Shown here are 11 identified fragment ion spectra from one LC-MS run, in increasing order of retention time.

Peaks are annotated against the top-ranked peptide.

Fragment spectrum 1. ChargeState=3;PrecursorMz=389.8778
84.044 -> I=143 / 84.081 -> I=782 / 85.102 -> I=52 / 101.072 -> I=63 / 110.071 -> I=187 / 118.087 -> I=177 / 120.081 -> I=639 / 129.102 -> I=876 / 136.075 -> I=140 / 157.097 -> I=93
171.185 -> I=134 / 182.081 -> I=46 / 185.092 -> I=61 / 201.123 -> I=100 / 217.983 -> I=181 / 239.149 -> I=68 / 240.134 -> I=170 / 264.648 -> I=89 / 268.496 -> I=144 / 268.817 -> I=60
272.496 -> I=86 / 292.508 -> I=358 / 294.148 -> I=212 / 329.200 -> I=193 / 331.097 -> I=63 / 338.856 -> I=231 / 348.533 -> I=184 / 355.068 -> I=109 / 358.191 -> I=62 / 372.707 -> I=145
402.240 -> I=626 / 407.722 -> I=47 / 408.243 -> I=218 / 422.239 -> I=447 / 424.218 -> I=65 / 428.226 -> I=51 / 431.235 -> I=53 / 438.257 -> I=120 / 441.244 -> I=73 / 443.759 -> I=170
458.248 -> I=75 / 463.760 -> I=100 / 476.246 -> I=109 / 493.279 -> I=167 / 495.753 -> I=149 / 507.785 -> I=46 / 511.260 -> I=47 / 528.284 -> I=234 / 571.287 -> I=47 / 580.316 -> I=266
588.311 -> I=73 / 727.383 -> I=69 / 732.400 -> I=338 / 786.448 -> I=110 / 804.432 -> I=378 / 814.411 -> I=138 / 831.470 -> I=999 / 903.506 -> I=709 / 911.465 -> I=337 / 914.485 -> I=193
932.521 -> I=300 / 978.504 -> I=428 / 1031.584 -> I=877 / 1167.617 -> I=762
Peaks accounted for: y2 +KM(+15.99) (294.148), y3 +K (422.239), y4 +A (493.279), y5 +S (580.316), y6 +F (727.383), y7 +S (814.411), y8 +P (911.465), b4 (441.244), b5 +F (588.311), y4-NH3 (476.246), y9-H2O 2+ (511.260), b2-H2O (239.149), b2-NH3 (240.134), b2-H2O 2+ (120.081), b4-NH3 (424.218), b5-NH3 (571.287), p (1167.617), immonium Q-NH3 (84.044), immonium K-NH3 (84.081), immonium Q (101.072)
Peptide call: KQPSFSAKKM(+15.99) (confidence 0.99)

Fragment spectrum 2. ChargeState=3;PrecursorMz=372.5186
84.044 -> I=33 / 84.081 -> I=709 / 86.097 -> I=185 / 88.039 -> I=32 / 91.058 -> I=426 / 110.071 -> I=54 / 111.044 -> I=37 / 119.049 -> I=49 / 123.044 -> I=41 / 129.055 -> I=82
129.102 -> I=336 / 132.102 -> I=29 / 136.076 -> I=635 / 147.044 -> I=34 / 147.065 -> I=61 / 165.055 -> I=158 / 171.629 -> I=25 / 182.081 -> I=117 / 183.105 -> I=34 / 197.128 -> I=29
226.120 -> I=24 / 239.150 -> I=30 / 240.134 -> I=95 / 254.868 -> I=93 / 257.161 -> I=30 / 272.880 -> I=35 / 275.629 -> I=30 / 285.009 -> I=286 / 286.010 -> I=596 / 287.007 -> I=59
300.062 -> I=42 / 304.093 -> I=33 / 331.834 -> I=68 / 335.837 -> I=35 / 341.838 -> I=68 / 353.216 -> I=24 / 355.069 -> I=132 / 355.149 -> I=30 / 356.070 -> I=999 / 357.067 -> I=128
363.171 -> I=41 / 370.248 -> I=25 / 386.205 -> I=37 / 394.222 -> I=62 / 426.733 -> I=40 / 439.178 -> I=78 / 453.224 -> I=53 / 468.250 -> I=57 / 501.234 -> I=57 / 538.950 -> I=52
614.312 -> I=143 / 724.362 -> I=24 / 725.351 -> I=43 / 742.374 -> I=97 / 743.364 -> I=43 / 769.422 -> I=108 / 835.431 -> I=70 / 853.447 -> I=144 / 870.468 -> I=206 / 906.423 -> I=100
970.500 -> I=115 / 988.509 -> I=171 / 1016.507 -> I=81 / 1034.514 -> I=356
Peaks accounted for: y1 +Y (182.081), b2 +KQ (257.161), b3 +I (370.248), b7 2+ (394.222), b2-H2O (239.150), b2-NH3 (240.134), b3-NH3 (353.216), b4-NH3 (468.250), b7-H2O (769.422), b8-CH4SO (870.468), immonium Q-NH3 (84.044), immonium K-NH3 (84.081), immonium L/I (86.097), immonium D (88.039), immonium Y (136.076)
Peptide call: KQIDKSSM(+15.99)Y (confidence 0.99)

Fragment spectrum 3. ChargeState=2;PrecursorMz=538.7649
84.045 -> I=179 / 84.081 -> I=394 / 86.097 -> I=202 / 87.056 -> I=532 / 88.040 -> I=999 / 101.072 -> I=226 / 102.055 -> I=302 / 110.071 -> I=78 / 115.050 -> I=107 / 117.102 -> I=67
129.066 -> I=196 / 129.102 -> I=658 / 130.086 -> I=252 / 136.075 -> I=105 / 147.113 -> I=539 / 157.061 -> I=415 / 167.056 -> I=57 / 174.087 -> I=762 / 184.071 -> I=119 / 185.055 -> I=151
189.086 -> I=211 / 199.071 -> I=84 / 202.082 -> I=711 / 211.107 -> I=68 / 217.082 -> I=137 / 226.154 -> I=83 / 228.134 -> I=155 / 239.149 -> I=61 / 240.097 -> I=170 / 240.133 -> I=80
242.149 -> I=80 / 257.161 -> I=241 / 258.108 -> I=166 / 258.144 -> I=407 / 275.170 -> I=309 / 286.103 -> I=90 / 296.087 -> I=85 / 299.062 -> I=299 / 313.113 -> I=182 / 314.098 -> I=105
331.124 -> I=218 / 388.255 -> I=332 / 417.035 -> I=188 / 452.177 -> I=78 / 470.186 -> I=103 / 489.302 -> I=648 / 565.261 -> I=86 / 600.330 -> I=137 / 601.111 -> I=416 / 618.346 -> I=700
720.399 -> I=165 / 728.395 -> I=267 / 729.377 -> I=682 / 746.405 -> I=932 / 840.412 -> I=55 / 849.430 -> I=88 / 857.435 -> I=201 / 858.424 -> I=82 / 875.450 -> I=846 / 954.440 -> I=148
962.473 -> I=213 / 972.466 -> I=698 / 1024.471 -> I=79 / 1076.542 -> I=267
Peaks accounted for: y1 +K (147.113), y2 +Q (275.170), y3 +L (388.255), y4 +T (489.302), y5 +E (618.346), y6 +Q (746.405), y7 +E (875.450), y8 +S (962.473), b2 +NS (202.082), b3 +E (331.124), y1-H2O (129.102), y1-NH3 (130.086), y2-H2O (257.161), y2-NH3 (258.144), y5-H2O (600.330), y6-H2O (728.395), y6-NH3 (729.377), y7-H2O (857.435), y7-NH3 (858.424), b2-H2O (184.071), b2-NH3 (185.055), b3-H2O (313.113), b3-NH3 (314.098), a1 (87.056), a2 (174.087), int(SE-CO) (189.086), int(SE-H2O) (199.071), int(SE) (217.082), int(EQ-H2O) (240.097), int(LQ) (242.149), int(EQ) (258.108), immonium E-H2O (84.045), immonium K-NH3 (84.081), immonium L/I (86.097), immonium Q (101.072), immonium E (102.055)
Peptide call: NSEQETLQK (confidence 0.99)

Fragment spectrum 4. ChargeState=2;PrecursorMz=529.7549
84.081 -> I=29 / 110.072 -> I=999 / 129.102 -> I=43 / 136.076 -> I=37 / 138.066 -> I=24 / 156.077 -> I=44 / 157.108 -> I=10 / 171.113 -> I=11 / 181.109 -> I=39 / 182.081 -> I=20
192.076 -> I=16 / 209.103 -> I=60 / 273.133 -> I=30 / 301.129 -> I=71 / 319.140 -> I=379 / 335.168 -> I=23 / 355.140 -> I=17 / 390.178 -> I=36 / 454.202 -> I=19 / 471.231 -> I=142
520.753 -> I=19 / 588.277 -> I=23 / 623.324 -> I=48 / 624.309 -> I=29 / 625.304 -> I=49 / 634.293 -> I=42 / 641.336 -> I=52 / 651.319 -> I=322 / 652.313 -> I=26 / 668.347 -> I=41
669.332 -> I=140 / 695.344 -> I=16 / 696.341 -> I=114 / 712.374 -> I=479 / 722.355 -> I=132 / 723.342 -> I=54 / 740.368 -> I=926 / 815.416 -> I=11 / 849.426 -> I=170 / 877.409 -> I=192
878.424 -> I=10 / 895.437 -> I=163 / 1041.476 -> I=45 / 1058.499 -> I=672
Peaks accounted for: y1 +Y (182.081), y2 +H (319.140), y3 +A (390.178), y5 +PT (588.277), b4 (471.231), b6 +PT (669.332), b6 2+ (335.168), b7 +A (740.368), y2-H2O (301.129), b4-NH3 (454.202), b6-H2O (651.319), b7-H2O (722.355), b7-NH3 (723.342), a6 (641.336), a7 (712.374), p-H2O 2+ (520.753), p (1058.499), int(AH-CO) (181.109), int(AH) (209.103), immonium H (110.072), immonium Y (136.076)
Peptide call: REANPTAHY (confidence 0.99)

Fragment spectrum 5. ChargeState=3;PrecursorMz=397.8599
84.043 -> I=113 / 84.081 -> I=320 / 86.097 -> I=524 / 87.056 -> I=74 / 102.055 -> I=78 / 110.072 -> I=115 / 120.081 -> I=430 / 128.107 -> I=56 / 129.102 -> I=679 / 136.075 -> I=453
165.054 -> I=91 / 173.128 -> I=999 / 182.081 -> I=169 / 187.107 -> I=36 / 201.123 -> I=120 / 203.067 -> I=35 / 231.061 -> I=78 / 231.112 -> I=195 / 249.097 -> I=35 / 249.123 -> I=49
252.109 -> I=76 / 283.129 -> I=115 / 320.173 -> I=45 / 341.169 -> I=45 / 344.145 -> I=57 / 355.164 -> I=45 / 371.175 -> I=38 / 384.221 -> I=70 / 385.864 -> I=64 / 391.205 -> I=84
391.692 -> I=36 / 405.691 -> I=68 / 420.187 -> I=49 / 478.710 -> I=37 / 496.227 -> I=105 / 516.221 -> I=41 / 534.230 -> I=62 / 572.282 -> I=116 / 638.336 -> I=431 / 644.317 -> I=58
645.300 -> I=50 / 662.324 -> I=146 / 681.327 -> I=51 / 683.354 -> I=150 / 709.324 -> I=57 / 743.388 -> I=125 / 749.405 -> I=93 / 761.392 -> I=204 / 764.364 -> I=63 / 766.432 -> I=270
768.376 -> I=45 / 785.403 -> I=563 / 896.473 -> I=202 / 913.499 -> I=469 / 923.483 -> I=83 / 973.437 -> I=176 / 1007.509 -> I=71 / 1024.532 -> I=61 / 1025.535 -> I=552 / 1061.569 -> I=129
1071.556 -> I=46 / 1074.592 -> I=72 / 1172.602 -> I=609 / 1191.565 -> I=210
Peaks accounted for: y1 +Y (182.081), y2 +T (283.129), y3 +H (420.187), y4 +N (534.230), y5 +K (662.324), y6 +V (761.392), y8 2+ +DD (496.227), b2 +SL (201.123), y4-H2O (516.221), y5-H2O (644.317), y5-NH3 (645.300), y6-H2O (743.388), y8-H2O (973.437), a2 (173.128), p (1191.565), int(LDD) (344.145), immonium K-NH3 (84.081), immonium L/I (86.097), immonium N (87.056), immonium H (110.072), immonium Y (136.075)
Peptide call: SLDDVKNHTY (confidence 0.99)
Probably mixed in: EFKGRSYRF, 3+, precursor 397.21. Ions: y4 (572.282), y6 (785.403), y7 (913.499), b8 (1024.532)

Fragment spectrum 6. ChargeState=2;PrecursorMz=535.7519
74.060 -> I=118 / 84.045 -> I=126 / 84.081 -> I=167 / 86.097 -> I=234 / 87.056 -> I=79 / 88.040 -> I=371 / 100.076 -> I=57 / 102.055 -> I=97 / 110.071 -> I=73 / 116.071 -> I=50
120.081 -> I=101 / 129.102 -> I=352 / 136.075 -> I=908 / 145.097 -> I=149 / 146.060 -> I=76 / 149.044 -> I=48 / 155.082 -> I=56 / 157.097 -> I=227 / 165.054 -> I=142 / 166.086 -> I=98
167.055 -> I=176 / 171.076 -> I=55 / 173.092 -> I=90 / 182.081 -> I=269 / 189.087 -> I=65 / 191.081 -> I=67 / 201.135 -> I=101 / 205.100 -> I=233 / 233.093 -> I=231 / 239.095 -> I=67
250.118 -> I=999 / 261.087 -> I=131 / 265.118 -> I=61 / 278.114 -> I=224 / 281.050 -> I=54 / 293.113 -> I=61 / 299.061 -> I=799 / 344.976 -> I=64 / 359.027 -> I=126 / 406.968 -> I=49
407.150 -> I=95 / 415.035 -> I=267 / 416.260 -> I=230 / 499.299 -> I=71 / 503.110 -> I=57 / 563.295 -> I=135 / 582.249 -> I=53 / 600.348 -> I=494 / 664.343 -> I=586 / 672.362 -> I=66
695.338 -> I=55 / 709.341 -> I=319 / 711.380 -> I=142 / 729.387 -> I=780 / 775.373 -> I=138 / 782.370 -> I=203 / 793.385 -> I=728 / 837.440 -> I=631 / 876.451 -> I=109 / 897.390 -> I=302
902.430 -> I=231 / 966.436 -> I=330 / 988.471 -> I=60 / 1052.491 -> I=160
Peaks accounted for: y4 (416.260), y5 +M(+15.99) (563.295), y6 +T (664.343), y7 +E (793.385), b2 +NY (278.114), b3 +E (407.150), y5-CH4SO (499.299), y6-CH4SO (600.348), y7-CH4SO (729.387), y7-H2O (775.373), b2-NH3 (261.087), a1 (87.056), a2 (250.118), immonium T (74.060), immonium E-H2O (84.045), immonium L/I (86.097), immonium E (102.055), immonium Y (136.075)
Peptide call: NYETM(+15.99)GRAL (confidence 0.98)

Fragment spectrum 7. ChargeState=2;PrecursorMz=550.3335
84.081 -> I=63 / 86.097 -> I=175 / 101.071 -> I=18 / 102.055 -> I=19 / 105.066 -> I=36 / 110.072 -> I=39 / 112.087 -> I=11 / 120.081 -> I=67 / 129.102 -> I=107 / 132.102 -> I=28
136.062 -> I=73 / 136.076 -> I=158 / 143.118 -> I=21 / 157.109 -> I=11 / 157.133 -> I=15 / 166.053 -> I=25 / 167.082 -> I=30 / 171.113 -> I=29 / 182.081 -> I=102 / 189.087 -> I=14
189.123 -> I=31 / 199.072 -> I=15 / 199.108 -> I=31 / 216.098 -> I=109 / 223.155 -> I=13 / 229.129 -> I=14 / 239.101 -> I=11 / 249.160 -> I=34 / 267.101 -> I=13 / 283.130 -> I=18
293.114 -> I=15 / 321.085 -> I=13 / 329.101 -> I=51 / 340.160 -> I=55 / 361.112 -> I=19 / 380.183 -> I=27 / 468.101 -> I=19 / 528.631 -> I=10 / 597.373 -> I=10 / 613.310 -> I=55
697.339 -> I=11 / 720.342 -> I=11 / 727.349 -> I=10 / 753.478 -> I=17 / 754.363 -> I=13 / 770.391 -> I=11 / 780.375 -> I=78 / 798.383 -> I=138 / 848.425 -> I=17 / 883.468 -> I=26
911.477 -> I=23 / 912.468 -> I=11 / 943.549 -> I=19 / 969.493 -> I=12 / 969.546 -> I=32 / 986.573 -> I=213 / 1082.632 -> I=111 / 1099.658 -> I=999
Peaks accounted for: y1 +L (132.102), y8 (943.549), b5 (597.373), b6 +R (753.478), p (1099.658), immonium L/I (86.097), immonium Q (101.071), immonium E (102.055), immonium R-NH3 (112.087)
Peptide call: RVEIVRQSL (confidence 0.90)

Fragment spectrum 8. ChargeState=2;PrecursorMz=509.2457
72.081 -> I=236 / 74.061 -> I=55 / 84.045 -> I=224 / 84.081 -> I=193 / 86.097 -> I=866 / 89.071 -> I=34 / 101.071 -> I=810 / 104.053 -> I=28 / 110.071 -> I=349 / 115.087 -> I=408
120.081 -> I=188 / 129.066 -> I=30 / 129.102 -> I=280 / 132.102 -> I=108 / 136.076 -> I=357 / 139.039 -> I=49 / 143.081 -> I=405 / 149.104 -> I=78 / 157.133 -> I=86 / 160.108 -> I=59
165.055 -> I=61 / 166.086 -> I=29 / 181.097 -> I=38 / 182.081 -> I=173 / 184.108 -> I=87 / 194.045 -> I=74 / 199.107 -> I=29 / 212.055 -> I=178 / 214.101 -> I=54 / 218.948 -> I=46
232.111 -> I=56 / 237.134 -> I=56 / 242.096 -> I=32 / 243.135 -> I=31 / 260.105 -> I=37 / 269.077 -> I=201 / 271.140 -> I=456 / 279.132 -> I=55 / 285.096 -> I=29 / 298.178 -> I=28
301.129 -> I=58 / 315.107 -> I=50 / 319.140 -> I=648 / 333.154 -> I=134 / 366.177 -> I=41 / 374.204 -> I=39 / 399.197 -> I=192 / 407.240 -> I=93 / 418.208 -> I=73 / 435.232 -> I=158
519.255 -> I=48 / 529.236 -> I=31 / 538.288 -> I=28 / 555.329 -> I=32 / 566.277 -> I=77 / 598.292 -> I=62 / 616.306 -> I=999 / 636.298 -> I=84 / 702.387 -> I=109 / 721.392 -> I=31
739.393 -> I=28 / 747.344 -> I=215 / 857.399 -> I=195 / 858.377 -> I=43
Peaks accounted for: y1 +Y (182.081), y2 +H (319.140), y3 +V (418.208), y4 +T (519.255), y5 +P (616.306), y6 +M (747.344), b2 +AA (143.081), b3 +Q (271.140), y2-H2O (301.129), y5-H2O (598.292), y7-H2O (857.399), y7-NH3 (858.377), a2 (115.087), int(PT-H2O) (181.097), int(PT) (199.107), int(QM-CO) (232.111), int(VH) (237.134), int(QM) (260.105), int(PTV) (298.178), int(PTVH) (435.232), immonium V (72.081), immonium T (74.061), immonium Q-NH3 (84.045), immonium Q (101.071), immonium M (104.053), immonium H (110.071), immonium Y (136.076)
Peptide call: AAQMPTVHY (confidence 0.99)

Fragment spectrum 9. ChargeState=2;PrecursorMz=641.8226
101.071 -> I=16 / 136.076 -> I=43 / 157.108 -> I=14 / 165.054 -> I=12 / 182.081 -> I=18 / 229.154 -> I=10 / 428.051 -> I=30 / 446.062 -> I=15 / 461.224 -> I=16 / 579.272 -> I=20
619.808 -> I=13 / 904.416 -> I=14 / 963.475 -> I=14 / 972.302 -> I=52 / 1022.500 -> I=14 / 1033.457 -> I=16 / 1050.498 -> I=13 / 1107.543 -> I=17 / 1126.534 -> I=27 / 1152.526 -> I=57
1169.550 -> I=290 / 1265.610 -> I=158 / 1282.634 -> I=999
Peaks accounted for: y7 (963.475), y8 +Y (1126.534), b4 (579.272), b7 +WRE (1050.498), a7 (1022.500), p (1282.634), immonium Q (101.071), immonium Y (136.076)
Peptide call: RYMQWRETI (confidence 0.90)

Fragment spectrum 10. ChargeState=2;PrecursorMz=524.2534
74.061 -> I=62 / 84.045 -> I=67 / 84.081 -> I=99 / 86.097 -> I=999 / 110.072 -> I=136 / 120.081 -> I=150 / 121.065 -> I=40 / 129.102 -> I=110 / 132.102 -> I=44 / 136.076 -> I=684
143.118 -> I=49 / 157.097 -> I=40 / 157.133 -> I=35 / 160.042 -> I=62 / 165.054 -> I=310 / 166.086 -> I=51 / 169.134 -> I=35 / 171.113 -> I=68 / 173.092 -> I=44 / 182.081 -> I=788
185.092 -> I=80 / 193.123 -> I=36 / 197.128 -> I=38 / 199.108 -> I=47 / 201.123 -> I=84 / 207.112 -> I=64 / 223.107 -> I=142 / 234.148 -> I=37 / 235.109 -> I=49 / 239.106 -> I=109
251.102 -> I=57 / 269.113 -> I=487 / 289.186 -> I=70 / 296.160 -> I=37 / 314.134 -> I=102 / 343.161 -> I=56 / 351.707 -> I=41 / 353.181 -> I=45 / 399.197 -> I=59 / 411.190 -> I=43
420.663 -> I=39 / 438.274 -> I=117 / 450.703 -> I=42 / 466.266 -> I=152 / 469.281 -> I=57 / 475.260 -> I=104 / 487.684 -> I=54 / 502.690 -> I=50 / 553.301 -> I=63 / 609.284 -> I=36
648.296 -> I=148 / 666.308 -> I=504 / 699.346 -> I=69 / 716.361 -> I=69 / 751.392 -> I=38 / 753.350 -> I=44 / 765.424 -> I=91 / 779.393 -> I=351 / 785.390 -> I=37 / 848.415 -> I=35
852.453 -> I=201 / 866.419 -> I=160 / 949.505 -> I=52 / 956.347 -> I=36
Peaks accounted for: y1 +Y (182.081), y2 +S (269.113), b2 +PT (199.108), b3 +D (314.134), b4 +P (411.190), b6 +PT (609.284), b7 +G (666.308), b8 +L (779.393), b9 +S (866.419), y2-H2O (251.102), y7-H2O (716.361), b7-H2O (648.296), b9-H2O (848.415), a2 (171.113), int(LS) (201.123), int(PPT) (296.160), int(PPTG) (353.181), int(PPTGL) (466.266), int(PPTGLS) (553.301), immonium T (74.061), immonium L/I (86.097), immonium Y (136.076)
Peptide call: PTDPPTGLSY (confidence 0.99)

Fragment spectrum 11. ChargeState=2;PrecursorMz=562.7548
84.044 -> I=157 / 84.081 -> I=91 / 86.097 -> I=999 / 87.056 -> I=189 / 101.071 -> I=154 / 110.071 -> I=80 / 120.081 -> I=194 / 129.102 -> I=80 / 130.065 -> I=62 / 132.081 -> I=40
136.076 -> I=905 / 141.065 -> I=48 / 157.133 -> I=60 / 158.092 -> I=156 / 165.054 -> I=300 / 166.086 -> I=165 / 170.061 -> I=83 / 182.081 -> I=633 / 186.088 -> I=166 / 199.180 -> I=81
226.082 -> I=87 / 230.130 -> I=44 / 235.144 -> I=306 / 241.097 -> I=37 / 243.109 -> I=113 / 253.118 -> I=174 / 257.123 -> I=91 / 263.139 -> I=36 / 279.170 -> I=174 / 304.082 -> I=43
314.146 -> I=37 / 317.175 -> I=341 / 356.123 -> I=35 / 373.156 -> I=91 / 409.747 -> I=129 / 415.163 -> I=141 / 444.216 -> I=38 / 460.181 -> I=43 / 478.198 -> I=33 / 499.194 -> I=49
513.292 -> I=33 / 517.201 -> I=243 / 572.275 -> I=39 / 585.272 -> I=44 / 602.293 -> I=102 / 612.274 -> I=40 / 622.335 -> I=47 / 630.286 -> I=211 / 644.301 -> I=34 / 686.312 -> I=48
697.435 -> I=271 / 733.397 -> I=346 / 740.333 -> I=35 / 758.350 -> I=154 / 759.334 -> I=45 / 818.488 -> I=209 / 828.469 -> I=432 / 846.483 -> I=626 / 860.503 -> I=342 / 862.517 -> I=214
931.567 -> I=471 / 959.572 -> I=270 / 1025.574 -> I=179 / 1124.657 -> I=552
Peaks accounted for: y1 +Y (182.081), y2 +A (253.118), b3 +WAD (373.156), b4 +S (460.181), b5 +G (517.201), b6 +I (630.286), b7 +Q (758.350), y4-NH3 (478.198), b5-H2O (499.194), b6-H2O (612.274), b7-H2O (740.333), a2 (230.130), a6 (602.293), int(QNA) (314.146), immonium Q-NH3 (84.044), immonium L/I (86.097), immonium N (87.056), immonium Q (101.071), immonium Y (136.076)
Peptide call: WADSGIQNAY (confidence 0.99)

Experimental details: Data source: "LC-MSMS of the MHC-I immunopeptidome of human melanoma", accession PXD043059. The material is from Homo sapiens. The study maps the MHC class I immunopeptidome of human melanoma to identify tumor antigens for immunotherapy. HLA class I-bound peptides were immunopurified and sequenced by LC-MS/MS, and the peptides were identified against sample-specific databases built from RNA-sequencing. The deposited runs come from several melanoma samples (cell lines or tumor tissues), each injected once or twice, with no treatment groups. Recorded for this sample: extract: MHC class I immunoprecipitated peptides. No enzymatic digestion preceded the measurement of these peptides. For these measurements the instrument was orbitrap.